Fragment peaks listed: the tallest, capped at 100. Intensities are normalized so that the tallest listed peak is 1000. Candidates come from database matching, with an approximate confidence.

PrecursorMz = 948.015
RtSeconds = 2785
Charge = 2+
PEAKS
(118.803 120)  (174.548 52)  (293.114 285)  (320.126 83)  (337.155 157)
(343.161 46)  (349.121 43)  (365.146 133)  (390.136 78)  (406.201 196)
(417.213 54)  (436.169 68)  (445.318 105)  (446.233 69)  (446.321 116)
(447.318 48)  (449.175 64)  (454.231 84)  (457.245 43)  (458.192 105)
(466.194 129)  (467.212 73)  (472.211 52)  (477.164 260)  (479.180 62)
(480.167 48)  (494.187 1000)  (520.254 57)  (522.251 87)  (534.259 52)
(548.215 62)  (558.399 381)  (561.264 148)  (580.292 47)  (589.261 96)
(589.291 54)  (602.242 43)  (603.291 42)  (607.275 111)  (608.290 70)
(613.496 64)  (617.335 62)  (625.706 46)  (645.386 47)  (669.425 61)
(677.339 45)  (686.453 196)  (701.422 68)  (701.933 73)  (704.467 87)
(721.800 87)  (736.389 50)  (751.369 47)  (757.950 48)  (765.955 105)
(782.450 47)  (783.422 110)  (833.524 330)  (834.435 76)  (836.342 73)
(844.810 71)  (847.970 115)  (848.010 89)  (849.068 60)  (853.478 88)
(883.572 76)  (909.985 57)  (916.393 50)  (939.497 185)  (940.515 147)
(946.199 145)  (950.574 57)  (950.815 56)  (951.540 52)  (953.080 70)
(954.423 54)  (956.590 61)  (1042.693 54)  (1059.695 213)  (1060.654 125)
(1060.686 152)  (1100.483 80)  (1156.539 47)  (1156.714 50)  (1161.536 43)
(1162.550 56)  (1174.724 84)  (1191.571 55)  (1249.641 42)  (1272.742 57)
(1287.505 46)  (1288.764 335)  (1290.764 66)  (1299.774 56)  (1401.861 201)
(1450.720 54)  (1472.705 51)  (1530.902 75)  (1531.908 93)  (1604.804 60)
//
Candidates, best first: no confident match

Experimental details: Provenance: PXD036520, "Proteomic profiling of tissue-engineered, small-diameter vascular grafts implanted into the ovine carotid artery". The sample was taken from Ovis aries. Proteomic profiling of biodegradable small-diameter tissue-engineered vascular grafts explanted from the sheep carotid artery after long-term implantation, to find molecular signatures of graft remodelling or failure. Grafts are compared with intact contralateral carotid arteries from the same animals. The protease here was trypsin. The peptides were measured on timsTOF Pro.